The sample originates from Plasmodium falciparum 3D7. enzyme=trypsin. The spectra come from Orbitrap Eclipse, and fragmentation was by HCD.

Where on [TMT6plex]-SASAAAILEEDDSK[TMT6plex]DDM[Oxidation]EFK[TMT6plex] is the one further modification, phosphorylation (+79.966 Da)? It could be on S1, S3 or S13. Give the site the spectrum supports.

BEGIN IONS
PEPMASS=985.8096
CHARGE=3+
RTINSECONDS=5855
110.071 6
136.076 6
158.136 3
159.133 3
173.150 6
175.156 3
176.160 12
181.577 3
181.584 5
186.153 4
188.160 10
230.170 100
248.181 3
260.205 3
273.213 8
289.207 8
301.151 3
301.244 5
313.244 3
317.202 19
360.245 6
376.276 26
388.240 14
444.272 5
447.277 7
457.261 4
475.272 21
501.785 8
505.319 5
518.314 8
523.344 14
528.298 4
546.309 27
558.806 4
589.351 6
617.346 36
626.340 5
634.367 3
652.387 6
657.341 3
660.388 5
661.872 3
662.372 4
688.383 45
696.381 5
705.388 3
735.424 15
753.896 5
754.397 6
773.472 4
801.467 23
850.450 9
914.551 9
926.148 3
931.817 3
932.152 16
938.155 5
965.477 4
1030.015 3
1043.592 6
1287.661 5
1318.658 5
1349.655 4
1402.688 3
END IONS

On the basis of b4 at 546.309, b5 at 617.346 and b6 at 688.383, the site that fits is S13, not S3. Ion evidence (b4 at 546.309, b5 at 617.346 and b6 at 688.383) fits S13, not S1. Modification site S13, peptide [TMT6plex]-SASAAAILEEDDS[Phospho]K[TMT6plex]DDM[Oxidation]EFK[TMT6plex].

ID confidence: 0.99
Assigned peaks: 230.170 tag ion; 289.207 a1; 301.151 internal ASAA; 317.202 b1; 360.245 a2; 376.276 y1; 388.240 b2; 447.277 a3; 457.261 b3-H2O; 475.272 b3; 518.314 a4; 523.344 y2; 528.298 b4-H2O; 546.309 b4; 589.351 a5; 617.346 b5; 652.387 y3; 660.388 a6; 688.383 b6; 735.424 y4-CH4SO; 773.472 a7; 801.467 b7; 850.450 y5-CH4SO; 914.551 b8; 965.477 y6-CH4SO; 1030.015 b16-H3PO4 2+; 1043.592 b9; 1287.661 b11; 1402.688 b12